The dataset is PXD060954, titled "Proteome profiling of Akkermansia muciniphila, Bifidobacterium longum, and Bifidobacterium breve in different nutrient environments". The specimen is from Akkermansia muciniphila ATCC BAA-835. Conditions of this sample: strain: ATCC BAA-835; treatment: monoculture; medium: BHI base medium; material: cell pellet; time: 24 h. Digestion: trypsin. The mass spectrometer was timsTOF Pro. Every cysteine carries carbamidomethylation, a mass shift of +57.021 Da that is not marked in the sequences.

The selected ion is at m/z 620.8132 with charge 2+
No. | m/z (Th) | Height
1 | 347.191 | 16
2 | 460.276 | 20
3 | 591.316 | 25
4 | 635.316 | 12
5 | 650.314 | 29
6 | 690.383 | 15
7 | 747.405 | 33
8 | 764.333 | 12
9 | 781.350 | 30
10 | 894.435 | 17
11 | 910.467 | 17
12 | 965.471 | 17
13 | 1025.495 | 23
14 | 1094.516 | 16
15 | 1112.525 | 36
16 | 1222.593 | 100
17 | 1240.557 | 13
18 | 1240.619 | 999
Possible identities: {"KSDYGVMLAEK": 0.99}
Modifications: none
Monoisotopic mass: 1239.6169 Da
Share of listed intensity explained: 91%
Bonds covered: 10 of 10
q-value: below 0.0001
Species: Akkermansia muciniphila
Order taken from the database: none
Assigned peaks: 1240.619: p; 1112.525: y10; 747.405: y7; 781.350: b7; 650.314: b6; 591.316: y5; 1025.495: y9; 460.276: y4; 894.435: b8; 910.467: y8; 965.471: b9; 347.191: y3; 1094.516: b10; 690.383: y6; 764.333: b7-NH3